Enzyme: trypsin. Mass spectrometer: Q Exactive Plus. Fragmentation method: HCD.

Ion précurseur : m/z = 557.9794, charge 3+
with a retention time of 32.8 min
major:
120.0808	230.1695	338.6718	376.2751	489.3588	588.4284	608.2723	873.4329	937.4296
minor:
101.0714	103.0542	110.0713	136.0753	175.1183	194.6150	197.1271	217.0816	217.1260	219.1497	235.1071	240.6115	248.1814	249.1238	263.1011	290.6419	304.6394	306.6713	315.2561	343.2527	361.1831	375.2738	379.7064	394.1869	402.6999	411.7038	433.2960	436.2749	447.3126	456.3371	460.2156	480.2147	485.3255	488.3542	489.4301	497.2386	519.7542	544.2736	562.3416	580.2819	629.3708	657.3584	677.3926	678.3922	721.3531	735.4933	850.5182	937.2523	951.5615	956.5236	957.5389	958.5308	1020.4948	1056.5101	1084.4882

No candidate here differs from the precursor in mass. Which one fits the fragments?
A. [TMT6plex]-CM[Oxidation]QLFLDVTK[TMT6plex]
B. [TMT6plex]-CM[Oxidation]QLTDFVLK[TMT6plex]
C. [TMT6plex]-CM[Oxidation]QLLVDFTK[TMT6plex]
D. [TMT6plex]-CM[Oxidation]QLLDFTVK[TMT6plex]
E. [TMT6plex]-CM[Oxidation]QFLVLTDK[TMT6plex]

Option: B; peptide: [TMT6plex]-CM[Oxidation]QLTDFVLK[TMT6plex].

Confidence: very strong
Labelled peaks: y2 (489.3588) | imm. F (120.0808) | y1 (376.2751) | b3 (608.2723) | b6 (937.4296) | whole tag (230.1695) | y3 (588.4284) | b6-CH4SO (873.4329) | b4 (721.3531) | b2 (480.2147) | y4 (735.4933) | b3-CH4SO (544.2736) | b7 (1084.4882) | int(DF-CO) (235.1071) | b7-CH4SO (1020.4948) | y6 (951.5615) | imm. Q (101.0714) | y5 (850.5182) | b4-CH4SO (657.3584) | a3 (580.2819) | int(DF) (263.1011) | int(TD) (217.0816)